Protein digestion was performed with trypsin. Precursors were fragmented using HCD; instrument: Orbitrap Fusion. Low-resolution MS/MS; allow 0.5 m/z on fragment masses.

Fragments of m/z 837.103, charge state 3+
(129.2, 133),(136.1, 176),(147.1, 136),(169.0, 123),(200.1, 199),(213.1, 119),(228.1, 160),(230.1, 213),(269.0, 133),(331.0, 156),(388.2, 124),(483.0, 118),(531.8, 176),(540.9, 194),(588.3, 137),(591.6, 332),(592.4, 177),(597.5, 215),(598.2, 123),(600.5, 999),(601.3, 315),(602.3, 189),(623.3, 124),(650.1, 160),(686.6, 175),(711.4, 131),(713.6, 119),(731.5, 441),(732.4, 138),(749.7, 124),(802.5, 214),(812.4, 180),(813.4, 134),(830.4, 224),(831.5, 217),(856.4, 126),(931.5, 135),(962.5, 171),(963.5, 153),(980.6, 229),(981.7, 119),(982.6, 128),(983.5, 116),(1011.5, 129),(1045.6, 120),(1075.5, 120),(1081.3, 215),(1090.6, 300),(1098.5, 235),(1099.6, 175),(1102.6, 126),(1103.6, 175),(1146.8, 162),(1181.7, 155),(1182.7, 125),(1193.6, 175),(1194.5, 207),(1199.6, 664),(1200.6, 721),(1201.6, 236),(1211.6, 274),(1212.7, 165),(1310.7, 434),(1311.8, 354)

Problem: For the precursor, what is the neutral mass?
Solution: M = (m/z − 1.00728) × 3 = 2508.287 Da.

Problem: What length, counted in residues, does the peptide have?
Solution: Residues: 24.

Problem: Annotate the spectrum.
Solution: 147.1: y(1)+ +K; 388.2: y(4)+ +VAA; 602.3: y(6)+ +VD; 731.5: y(7)+ +E; 931.5: y(9)+ +TV; 1045.6: y(10)+ +N; 1102.6: y(11)+ +G; 1199.6: y(12)+ +P; 600.5: y(12)++; 650.1: y(13)++ +V; 1090.6: y(21)++; 230.1: b(2)+ +DN; 331.0: b(3)+ +T; 598.2: b(6)+ +PAV; 711.4: b(7)+ +I; 1011.5: b(9)+ +HY; 1098.5: b(10)+ +S; 1211.6: b(11)+ +I; 1310.7: b(12)+ +V; 1146.8: b(22)++; 129.2: y(1)-H2O+; 200.1: y(2)-H2O+; 812.4: y(8)-H2O+; 213.1: b(2)-NH3+; 1193.6: b(11)-H2O+; 830.4: y(8)+ or b(8)-H2O+; 136.1: immonium Y; 732.4: y(7)+ M+1; 1099.6: b(10)+ M+1; 1212.7: b(11)+ M+1; 1311.8: b(12)+ M+1

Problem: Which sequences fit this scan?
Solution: DNTPAVIHYSIVPGNTVEVDVAAK
Certainty: very strong

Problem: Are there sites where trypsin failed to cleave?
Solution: There are none.